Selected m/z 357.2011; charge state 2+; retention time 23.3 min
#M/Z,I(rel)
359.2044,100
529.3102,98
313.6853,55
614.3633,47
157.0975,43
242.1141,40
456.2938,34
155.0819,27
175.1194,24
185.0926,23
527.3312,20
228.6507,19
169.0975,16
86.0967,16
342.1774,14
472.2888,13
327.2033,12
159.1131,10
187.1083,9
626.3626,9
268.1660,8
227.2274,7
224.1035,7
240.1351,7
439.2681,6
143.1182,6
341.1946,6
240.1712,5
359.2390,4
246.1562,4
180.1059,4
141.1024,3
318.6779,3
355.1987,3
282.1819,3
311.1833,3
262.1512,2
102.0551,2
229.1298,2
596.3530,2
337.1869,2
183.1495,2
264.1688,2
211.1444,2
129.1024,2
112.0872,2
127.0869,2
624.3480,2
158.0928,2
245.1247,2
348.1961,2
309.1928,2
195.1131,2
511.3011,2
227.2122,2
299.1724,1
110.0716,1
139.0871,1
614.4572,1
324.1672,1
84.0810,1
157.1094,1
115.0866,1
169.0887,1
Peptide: SPGIPSR, probability 0.99
Modifications: none
Chemical formula: C30H52N10O10
Monoisotopic mass: 712.3868 Da
Intensity explained: 69%
Protein: Polypyrimidine tract-binding protein 1 (ptbp1a, Q503D3)
Residues: 68-74
Order not fixed by the main ion series: none
Fragment annotation:
  175.1194 y1
  262.1512 y2
  359.2044 y3
  472.2888 y4
  529.3102 y5
  626.3626 y6
  313.6853 y6^2
  185.0926 b2
  242.1141 b3
  355.1987 b4
  157.1094 y1-18
  158.0928 y1-17
  245.1247 y2-17
  341.1946 y3-18
  342.1774 y3-17
  511.3011 y5-18
  224.1035 b3-18
  337.1869 b4-18
  157.0975 a2
  327.2033 a4
  348.1961 precursor-18^2
  127.0869 internal-PG-28
  155.0819 internal-PG
  183.1495 internal-IP-28
  211.1444 internal-IP
  268.1660 internal-PGI
  86.0967 imm L/I
  112.0872 imm R-17
Likely co-fragmented peptide: VSAPLAR (2+, m/z 357.22): b2 187.1083, y2 246.1562, y3 359.2390, y4 456.2938, y5 527.3312, y6 614.3633

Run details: Source organism: Danio rerio. The enzyme used for digestion was trypsin. The spectra were recorded with HCD fragmentation.